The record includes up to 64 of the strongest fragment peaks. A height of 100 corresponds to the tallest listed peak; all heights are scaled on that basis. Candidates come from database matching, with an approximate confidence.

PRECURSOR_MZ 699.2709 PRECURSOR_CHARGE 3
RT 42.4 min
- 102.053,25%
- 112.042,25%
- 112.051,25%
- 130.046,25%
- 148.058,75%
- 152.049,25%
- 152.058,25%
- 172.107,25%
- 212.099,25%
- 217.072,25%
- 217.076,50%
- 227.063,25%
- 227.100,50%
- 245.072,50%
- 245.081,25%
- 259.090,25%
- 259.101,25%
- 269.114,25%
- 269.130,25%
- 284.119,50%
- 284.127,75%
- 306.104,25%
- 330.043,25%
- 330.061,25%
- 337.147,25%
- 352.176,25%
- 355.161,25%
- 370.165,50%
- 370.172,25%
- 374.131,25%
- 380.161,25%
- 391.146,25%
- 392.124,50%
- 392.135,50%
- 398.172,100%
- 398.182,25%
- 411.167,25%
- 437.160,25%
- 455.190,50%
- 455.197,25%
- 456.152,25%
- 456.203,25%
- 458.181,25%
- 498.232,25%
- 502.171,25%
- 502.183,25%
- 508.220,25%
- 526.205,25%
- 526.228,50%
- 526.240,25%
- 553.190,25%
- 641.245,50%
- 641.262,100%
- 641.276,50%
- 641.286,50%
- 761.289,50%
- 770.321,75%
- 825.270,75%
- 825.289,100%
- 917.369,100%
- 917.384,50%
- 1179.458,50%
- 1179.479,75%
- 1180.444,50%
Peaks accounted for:
y1: 148.058
y3: 392.135
b8: 825.270
y2-H2O: 259.090
y5-H2O: 502.183
Candidate: M[Oxidation]ASEGAM[Oxidation]DPEGAPGGGEGADEE (prob. 0.60)
Measured neutral mass: 2094.791 Da

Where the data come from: The biological material was derived from Chlamydomonas reinhardtii. The enzyme used for digestion was trypsin. For these measurements the instrument was TripleTOF 5600.